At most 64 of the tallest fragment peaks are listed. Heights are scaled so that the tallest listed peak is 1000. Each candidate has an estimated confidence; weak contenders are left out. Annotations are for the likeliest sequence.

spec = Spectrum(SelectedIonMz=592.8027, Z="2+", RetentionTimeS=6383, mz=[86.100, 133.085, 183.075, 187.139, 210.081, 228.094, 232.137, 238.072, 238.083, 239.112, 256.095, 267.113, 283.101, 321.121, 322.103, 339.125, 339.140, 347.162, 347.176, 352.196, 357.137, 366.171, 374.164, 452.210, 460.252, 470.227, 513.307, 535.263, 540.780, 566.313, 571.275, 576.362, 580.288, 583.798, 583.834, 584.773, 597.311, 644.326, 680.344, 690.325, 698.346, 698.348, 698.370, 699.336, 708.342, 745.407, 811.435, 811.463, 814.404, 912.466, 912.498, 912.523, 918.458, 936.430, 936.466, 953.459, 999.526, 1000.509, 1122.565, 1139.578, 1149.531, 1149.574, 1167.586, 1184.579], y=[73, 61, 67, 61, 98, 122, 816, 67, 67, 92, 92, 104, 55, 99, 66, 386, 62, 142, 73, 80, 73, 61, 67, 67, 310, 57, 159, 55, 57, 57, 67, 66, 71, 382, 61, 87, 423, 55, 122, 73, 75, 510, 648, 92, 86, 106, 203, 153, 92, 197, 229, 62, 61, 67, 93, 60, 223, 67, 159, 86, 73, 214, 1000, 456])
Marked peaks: 232.14 y2 +GR, 347.16 y3 +D, 460.25 y4 +I, 597.31 y5 +H, 698.35 y6 +T, 811.44 y7 +I, 912.50 y8 +T, 999.53 y9 +S, 374.16 b3 +[+57.0215]-QST, 953.46 b8, 580.29 y5-NH3, 680.34 y6-H2O, 256.10 b2-NH3, 357.14 b3-NH3, 470.23 b4-NH3, 571.28 b5-NH3, 708.34 b6-NH3, 936.43 b8-NH3, 583.80 precursor-H2O 2+, 352.20 internal ITH, 366.17 internal HID
Match: [+57.0215]-QSTITHIDGR
Probability correct: 0.75

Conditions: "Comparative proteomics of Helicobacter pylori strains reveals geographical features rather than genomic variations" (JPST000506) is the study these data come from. The sample: organism: Helicobacter pylori. Enzyme used for proteolysis: trypsin.